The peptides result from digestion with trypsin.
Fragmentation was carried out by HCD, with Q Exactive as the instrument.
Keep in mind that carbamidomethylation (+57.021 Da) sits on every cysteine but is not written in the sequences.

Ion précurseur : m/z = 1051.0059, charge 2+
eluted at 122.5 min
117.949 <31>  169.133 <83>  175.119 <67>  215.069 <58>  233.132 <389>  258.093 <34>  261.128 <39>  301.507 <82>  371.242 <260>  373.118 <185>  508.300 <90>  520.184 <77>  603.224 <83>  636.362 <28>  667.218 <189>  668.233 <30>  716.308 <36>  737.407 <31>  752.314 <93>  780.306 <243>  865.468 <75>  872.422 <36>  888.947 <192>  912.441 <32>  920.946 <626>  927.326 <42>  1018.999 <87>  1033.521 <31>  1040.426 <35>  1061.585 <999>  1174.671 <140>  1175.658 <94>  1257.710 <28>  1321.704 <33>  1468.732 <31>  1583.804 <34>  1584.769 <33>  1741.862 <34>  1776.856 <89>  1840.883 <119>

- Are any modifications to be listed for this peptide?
  Yes. To be listed: oxidation on M1 and oxidation on M7.

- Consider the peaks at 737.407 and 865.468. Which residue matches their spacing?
  Delta = 128.061; match: glutamine (Q) (residue mass 128.059).

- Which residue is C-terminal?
  The residue is arginine (R).

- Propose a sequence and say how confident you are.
  M[+15.9949]IPCDFM[+15.9949]IPVQTQHPVR
Assignment confidence: very high, 99%
Close rivals: none

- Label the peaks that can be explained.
  * 175.119 = y1+
* 233.132 = a2+
* 258.093 = PC internal
* 261.128 = b2+
* 371.242 = y3+
* 373.118 = PCD internal
* 508.300 = y4+
* 520.184 = PCDF internal
* 636.362 = y5+
* 667.218 = PCDFM[+15.9949] internal
* 716.308 = b6-CH4SO+
* 737.407 = y6+
* 752.314 = a6+
* 780.306 = b6+
* 865.468 = y7+
* 872.422 = y14++
* 888.947 = y15-CH4SO++
* 912.441 = y15-NH3++
* 920.946 = y15++
* 1040.426 = b8+
* 1061.585 = y9+
* 1174.671 = y10+
* 1257.710 = y11-CH4SO+
* 1321.704 = y11+
* 1583.804 = y13+
* 1840.883 = y15+

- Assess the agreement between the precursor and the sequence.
  That is an error of +0.8 ppm, since the calculated m/z is 1051.0050.

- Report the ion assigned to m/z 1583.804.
  m/z 1583.804, ion y13+, the last 13 residues (DFMIPVQTQHPVR), charge 1+.

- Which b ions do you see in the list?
  b2, b6 and b8.